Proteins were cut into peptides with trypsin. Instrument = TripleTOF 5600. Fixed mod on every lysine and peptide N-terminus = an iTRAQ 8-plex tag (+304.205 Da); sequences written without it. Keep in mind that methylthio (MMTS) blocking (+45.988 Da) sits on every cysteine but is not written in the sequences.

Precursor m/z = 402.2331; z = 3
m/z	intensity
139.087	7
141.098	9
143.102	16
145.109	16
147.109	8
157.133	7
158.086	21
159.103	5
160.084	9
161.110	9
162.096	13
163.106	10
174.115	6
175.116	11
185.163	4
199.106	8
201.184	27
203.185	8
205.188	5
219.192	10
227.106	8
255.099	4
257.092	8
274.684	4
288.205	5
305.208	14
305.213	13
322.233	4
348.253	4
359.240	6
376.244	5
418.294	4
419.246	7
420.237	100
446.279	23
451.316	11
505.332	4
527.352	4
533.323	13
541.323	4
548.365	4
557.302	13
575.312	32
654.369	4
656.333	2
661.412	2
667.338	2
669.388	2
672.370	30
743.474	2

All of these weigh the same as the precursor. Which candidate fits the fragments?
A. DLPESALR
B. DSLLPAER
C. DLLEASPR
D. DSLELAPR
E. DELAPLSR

Candidate A. Match counts for b and y ions: 8 for A, 2 for B, 4 for C, 2 for D and 2 for E.

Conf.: 99%
Ion assignments:
175.116	y1
288.205	y2
359.240	y3
446.279	y4
575.312	y5
672.370	y6
420.237	b1
533.323	b2
557.302	y5-H2O
654.369	y6-H2O
505.332	a2
305.213	intact tag